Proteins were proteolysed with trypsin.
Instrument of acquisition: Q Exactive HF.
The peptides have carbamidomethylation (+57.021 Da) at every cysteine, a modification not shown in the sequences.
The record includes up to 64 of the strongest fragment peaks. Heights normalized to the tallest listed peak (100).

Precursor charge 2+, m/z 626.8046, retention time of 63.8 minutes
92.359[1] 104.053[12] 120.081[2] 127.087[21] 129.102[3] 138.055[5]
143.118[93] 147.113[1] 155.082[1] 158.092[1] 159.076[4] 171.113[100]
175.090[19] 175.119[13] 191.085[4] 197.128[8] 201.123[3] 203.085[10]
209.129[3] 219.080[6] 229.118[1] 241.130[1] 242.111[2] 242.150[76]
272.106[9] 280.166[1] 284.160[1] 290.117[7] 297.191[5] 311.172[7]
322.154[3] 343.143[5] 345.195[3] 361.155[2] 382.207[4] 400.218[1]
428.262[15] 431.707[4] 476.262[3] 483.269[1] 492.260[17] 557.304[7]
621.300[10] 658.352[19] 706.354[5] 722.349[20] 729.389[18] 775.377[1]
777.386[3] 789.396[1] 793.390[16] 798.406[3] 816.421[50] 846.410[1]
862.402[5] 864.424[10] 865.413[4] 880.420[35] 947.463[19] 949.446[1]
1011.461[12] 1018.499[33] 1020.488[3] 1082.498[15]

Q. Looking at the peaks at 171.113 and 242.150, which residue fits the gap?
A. It works out to 71.037, which fits alanine (A) (residue mass 71.037).

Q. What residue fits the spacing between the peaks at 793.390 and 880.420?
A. Here the gap is 87.030, a match for serine (S) with its residue mass of 87.032.

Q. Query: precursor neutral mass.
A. From (m/z − 1.00728) × 2 we get 1251.595 Da.

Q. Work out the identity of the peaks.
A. y1 = 175.119, y2 = 322.154, y4 = 492.260, y5 = 621.300, y6 = 722.349, y7 = 793.390, y8 = 880.420, y9 = 1011.461, y10 = 1082.498, b2 = 171.113, b3 = 242.150, y1-NH3 = 158.092, y4-CH4SO = 428.262, y5-CH4SO = 557.304, y6-CH4SO = 658.352, y7-CH4SO = 729.389, y7-H2O = 775.377, y8-CH4SO = 816.421, y8-H2O = 862.402, y8-H2O^2 = 431.707, y9-CH4SO = 947.463, y10-CH4SO = 1018.499, a2 = 143.118, internal SA = 159.076, internal AM-CO = 175.090, internal MS-CO = 191.085, internal AM = 203.085, internal MS = 219.080, internal AMS-H2O = 272.106, internal AMS = 290.117, internal AMSA = 361.155, imm. M = 104.053

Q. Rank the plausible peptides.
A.
* AVAMSATEGLM(ox)R: 99%

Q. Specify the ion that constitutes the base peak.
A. The peak at m/z 171.113 belongs to b2, i.e. the first 2 residues (AV), charge 1+.

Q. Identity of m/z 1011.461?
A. That peak, m/z 1011.461, is y9: the last 9 residues (MSATEGLMR), charge 1+.